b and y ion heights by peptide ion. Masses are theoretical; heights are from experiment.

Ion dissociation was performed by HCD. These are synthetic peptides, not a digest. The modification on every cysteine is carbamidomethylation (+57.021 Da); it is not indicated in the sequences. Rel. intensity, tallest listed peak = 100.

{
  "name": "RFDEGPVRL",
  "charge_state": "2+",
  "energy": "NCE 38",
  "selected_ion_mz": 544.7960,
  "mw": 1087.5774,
  "mass_to_charge": [132.102,271.176,274.627,288.203,303.138,304.177,351.664,401.198,419.204,479.249,484.324,541.346,548.246,605.268,670.388,702.321,785.415,801.389,932.484],
  "y": [7.0,32.0,2.0,4.0,2.0,7.0,6.0,2.0,80.0,18.0,5.0,50.0,31.0,100.0,55.0,4.0,24.0,34.0,24.0],
  "ann": ["y1","y5^2+","b4^2+","y2","b5^2+","b2","b6^2+","b7^2+","b3","b8^2+","y4","y5","b4","b5","y6","b6","y7","b7","y8"]
}

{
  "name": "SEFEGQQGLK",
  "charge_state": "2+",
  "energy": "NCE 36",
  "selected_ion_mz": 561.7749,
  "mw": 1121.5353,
  "mass_to_charge": [147.113,217.082,260.197,317.218,364.150,445.277,453.738,573.336,630.357,759.400,906.468],
  "y": [16.0,92.0,5.0,28.0,8.0,19.0,2.0,5.0,100.0,54.0,57.0],
  "ann": ["y1","b2","y2","y3","b3","y4","y8^2+","y5","y6","y7","y8"]
}

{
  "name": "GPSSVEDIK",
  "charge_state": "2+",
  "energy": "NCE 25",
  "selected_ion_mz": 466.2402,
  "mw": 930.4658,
  "mass_to_charge": [147.113,155.081,242.114,260.197,329.146,375.224,389.203,428.214,437.729,504.266,603.335,672.284,690.367,777.399,785.368],
  "y": [12.0,44.0,17.0,45.0,4.0,6.0,2.0,3.0,30.0,19.0,23.0,12.0,41.0,100.0,2.0],
  "ann": ["y1","b2","b3","y2","b4","y3","y7^2+","b5","y8^2+","y4","y5","b7","y6","y7","b8"]
}

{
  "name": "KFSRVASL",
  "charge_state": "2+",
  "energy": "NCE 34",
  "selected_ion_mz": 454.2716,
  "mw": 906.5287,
  "mass_to_charge": [132.102,219.134,276.171,345.208,388.724,519.304,545.341,618.372,632.373,689.409,776.441,779.441],
  "y": [13.0,12.0,4.0,5.0,7.0,5.0,2.0,1.0,54.0,6.0,3.0,100.0],
  "ann": ["y1","y2","b2","b6^2+","b7^2+","b4","y5","b5","y6","b6","b7","y7"]
}

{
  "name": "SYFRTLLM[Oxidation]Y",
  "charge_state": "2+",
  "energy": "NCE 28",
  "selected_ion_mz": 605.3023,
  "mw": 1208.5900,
  "mass_to_charge": [182.081,251.103,329.117,384.706,441.248,442.201,514.765,554.272,555.285,655.320,656.332,768.404,812.433,881.488,959.502,1028.523],
  "y": [21.0,14.0,49.0,6.0,9.0,12.0,16.0,9.0,3.0,6.0,2.0,37.0,8.0,100.0,37.0,33.0],
  "ann": ["y1","b2","y2","b6^2+","b7^2+","y3","b8^2+","b4","y4","b5","y5","b6","y6","b7","y7","b8"]
}